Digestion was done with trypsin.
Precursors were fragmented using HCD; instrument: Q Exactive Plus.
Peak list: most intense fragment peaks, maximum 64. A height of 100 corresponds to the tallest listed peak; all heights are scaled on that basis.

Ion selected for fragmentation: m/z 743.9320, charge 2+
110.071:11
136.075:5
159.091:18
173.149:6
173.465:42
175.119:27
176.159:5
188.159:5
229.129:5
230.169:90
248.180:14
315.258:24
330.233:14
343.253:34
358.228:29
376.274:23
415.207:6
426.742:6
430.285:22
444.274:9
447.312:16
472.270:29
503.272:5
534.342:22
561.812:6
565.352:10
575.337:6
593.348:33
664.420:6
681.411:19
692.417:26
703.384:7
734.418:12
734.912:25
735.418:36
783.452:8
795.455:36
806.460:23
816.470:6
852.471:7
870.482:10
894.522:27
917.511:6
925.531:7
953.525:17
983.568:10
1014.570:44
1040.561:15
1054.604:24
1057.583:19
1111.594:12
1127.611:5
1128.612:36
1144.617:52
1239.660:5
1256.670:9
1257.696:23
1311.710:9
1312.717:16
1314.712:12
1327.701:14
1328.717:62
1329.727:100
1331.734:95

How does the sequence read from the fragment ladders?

Precursor record: m/z 743.9320 | charge 2+ | neutral mass 1485.849 Da.

Reading from the C-terminal end, the y series starts at water plus a proton (19.018):
y1 376.274: +357.256 = K(+229.16)
y2 447.312: +71.038 = A
y3 534.342: +87.030 = S
y4 681.411: +147.069 = F
y5 795.455: +114.044 = N
y6 894.522: +99.067 = V
y7 1057.583: +163.061 = Y
y8 1144.617: +87.034 = S
Subtract the last y ion from the whole peptide (MH+): 342.24 = L/I with the terminal +229.16

The b ladder begins at 1.007 (a proton) and is read from the N-terminus:
b1 343.253: +342.246 = L/I with the terminal +229.16
b2 430.285: +87.032 = S
b3 593.348: +163.063 = Y
b4 692.417: +99.069 = V
b5 806.460: +114.043 = N
b6 953.525: +147.065 = F
b7 1040.561: +87.036 = S
b8 1111.594: +71.033 = A
Last b -> MH+ - H2O (whole peptide): 357.25 = K(+229.16)

The match is [+229.1629]-LSYVNFSAK[+229.1629] (calculated mass 1485.860 Da). The mass differences alone cannot distinguish L from I.

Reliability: confident, 99%
Ion assignments:
136.075 → imm. Y
230.169 → whole tag
315.258 → a1
343.253 → b1
376.274 → y1
430.285 → b2
447.312 → y2
534.342 → y3
565.352 → a3
575.337 → b3-H2O
593.348 → b3
664.420 → a4
681.411 → y4
692.417 → b4
735.418 → prec-NH3++
795.455 → y5
806.460 → b5
894.522 → y6
925.531 → a6
953.525 → b6
1040.561 → b7
1057.583 → y7
1111.594 → b8
1144.617 → y8
Probable co-eluting peptide: [+229.1629]-QNPTLSLAWAR/2 at m/z 743.42, with y1 175.119, b2 472.270, y4 503.272, y6 703.384, b5 783.452, y7 816.470, b6 870.482, b7 983.568, y9 1014.570, b8 1054.604, y10 1128.612